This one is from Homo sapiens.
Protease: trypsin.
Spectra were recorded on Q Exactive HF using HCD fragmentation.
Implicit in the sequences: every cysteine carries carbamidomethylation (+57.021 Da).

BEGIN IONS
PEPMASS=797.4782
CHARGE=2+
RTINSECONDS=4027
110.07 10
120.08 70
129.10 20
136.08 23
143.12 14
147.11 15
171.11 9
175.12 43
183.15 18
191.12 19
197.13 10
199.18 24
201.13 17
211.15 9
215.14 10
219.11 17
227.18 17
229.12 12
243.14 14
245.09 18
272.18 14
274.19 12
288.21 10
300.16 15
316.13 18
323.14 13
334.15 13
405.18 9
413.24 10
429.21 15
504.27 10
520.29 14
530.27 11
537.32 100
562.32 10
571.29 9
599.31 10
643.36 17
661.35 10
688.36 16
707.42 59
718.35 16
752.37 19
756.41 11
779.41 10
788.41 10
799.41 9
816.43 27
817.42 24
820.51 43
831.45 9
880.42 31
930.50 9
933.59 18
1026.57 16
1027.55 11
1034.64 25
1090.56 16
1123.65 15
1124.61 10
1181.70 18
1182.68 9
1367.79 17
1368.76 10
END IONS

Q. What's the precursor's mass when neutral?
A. 1592.942 Da, found by subtracting 1.00728 from the m/z and multiplying the difference by 2.

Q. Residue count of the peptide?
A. Residue count: 15.

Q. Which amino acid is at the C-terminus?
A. R, arginine.

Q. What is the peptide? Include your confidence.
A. {"LLGQ[+0.9840]FTLIGIPPAPR": "98%"}

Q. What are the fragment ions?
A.
175.12: y1
537.32: y5
707.42: y7
820.51: y8
933.59: y9
1034.64: y10
1181.70: y11
1367.79: y13
227.18: b2
413.24: b4
661.35: b6
520.29: y5-NH3
199.18: a2
143.12: internal LG-CO
171.11: internal LG
183.15: internal IP-CO
197.13: internal TL-H2O
211.15: internal IP
215.14: internal TL
300.16: internal LGQ[+0.9840]
120.08: imm. F

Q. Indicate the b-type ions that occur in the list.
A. b2, b4 and b6.